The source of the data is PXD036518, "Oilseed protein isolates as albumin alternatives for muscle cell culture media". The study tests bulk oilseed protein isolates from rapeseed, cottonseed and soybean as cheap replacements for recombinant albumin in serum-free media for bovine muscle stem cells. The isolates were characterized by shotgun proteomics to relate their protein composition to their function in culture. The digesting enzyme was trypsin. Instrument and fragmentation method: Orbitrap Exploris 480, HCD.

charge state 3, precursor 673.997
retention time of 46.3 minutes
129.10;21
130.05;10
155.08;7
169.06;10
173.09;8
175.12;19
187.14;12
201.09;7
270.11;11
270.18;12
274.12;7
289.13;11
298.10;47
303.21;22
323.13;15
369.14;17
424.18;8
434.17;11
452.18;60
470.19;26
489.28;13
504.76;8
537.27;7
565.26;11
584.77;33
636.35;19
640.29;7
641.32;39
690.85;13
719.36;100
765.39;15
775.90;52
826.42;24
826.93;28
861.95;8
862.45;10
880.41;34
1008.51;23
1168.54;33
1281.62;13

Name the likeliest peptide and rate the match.
[Gln->pyro-Glu]-QGEATLGVIC[Carbamidomethyl]KDEFGEKR (prob. 99%)

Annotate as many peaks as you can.
175.12  y1 +R
303.21  y2 +K
489.28  y4 +GE
636.35  y5 +F
765.39  y6 +E
880.41  y7 +D
1008.51  y8 +K
504.76  y8^2
1168.54  y9 +C[Carbamidomethyl]
584.77  y9^2
1281.62  y10 +I
641.32  y10^2
690.85  y11^2 +V
719.36  y12^2 +G
775.90  y13^2 +L
826.42  y14^2 +T
861.95  y15^2 +A
169.06  b2 +[Gln->pyro-Glu]-QG
298.10  b3 +E
369.14  b4 +A
470.19  b5 +T
640.29  b7 +LG
452.18  b5-H2O
565.26  b6-H2O
270.11  a3
155.08  int(AT-H2O)
173.09  int(AT)
201.09  int(EA)
270.18  int(LGV)
274.12  int(IC[Carbamidomethyl])
289.13  int(C[Carbamidomethyl]K)
826.93  y14^2 isotope
862.45  y15^2 isotope

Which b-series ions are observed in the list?
b2, b3, b4, b5 and b7.

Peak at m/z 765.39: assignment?
That's y6 at m/z 765.39, in other words the last 6 residues (EFGEKR), charge 1+.